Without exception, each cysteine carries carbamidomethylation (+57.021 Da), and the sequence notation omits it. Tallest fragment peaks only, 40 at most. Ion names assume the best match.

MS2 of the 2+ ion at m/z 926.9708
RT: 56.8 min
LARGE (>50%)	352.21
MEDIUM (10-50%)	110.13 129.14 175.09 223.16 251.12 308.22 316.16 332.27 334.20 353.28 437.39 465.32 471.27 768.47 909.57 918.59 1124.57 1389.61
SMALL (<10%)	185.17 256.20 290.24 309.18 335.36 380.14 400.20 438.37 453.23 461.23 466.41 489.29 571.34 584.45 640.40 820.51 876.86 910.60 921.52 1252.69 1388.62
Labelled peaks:
| m/z | ion |
|---|---|
| 175.09 | y1 +R |
| 290.24 | y2 +D |
| 921.52 | y7 |
| 1388.62 | y12 |
| 352.21 | b3 +ITH |
| 465.32 | b4 +I |
| 334.20 | b3-H2O |
| 437.39 | a4 |
| 110.13 | Imm-H |
| 353.28 | b3 M+1 |
| 466.41 | b4 M+1 |
Call: ITHIPTGIVTQCQNDR [good]
Precursor error: +0.5 ppm
Intensity explained: 49%

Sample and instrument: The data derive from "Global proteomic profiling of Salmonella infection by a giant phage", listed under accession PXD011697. Sampled organism(s): Salmonella phage SPN3US. Enzymatic digestion was performed using trypsin. The instrument used was Orbitrap Fusion Lumos. Low-resolution MS/MS; allow 0.5 m/z on fragment masses.